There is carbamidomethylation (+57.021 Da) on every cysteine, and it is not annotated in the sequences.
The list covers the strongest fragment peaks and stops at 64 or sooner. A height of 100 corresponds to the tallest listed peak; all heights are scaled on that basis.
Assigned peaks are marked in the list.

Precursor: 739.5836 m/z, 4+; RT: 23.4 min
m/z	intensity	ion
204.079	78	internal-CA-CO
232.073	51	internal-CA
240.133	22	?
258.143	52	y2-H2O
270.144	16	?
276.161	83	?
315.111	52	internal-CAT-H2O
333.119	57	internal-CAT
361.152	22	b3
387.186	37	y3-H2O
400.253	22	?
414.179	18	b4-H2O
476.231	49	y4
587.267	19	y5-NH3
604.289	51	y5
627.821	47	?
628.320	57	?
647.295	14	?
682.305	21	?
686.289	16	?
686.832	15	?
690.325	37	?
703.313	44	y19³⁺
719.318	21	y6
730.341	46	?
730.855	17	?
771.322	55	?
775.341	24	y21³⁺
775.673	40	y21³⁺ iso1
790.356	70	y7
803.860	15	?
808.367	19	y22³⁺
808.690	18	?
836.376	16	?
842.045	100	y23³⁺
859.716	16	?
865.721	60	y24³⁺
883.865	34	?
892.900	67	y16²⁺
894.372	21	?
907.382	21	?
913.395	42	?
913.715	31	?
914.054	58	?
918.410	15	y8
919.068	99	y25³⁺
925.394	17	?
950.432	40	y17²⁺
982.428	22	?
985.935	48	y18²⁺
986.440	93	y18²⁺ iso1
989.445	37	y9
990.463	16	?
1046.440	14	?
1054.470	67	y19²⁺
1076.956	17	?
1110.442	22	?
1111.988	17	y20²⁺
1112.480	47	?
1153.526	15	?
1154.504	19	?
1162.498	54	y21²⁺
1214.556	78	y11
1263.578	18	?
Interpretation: SLCATVTDHADGNQRDPQAQADQAEEK
Certainty: 0.99
Modified residues: only the fixed ones | Monoisotopic mass: 2954.3061 Da | Precursor mass error: -0.3 ppm | Bonds covered: 17 of 26 | Source protein: Uncharacterized protein (PHATRDRAFT_38174, B7G553) | Residues: 301-327 | Taxon: Phaeodactylum tricornutum

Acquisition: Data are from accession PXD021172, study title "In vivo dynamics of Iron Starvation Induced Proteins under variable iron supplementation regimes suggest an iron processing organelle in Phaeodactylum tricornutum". The sample comes from Phaeodactylum tricornutum. The sample: material: cells. The enzyme used for digestion was trypsin. Source instrument: Q Exactive Plus.